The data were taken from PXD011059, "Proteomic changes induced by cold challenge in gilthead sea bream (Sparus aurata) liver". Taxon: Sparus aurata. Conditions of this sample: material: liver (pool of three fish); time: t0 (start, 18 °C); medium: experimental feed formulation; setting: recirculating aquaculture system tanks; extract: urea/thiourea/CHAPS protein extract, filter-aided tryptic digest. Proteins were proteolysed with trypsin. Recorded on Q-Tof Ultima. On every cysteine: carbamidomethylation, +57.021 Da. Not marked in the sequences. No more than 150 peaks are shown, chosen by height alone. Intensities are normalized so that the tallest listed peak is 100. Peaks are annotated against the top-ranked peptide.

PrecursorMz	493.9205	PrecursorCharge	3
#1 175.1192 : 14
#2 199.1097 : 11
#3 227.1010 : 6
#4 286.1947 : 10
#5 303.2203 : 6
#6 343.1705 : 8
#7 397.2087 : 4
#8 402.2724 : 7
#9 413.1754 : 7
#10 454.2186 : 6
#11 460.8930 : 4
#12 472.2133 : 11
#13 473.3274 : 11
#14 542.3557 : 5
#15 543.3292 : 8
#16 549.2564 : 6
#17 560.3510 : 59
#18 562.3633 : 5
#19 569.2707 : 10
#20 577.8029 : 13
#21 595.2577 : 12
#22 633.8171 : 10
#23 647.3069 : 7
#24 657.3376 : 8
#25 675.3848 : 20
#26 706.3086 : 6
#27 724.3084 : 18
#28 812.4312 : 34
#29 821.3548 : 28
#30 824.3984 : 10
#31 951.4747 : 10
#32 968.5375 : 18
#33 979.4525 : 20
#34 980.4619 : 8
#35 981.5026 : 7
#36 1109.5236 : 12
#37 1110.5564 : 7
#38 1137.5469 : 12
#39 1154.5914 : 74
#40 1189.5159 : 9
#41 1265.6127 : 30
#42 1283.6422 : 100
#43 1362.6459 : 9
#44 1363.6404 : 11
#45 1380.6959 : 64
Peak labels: y1 (175.12); PE-CO internal (199.11); PE internal (227.10); y2-NH3 (286.19); y2 (303.22); GER internal (343.17); y3 (402.27); EGER internal (472.21); y4 (473.33); y5-H2O (542.36); y5-NH3 (543.33); y5 (560.35); PEGER internal (569.27); y10++ (577.80); y11-NH3++ (633.82); y6 (675.38); y7 (812.43); y8 (968.54); y10-NH3 (1137.55); y10 (1154.59); y11-H2O (1265.61); y11 (1283.64); y12-NH3 (1363.64); y12 (1380.70)
Match: VPEGERHDSAVKR
Estimated probability: 0.99
Elemental formula: C61H102N22O21 | Monoisotopic mass: 1478.7590 Da | Error: -13.0 ppm | Explained intensity: 73% | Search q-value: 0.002 | From protein: Glutathione S-transferase (Q6USB8) | Residues: 109-121 | Measured neutral mass: 1478.740 Da | Residues whose order the peaks leave open: G4-E5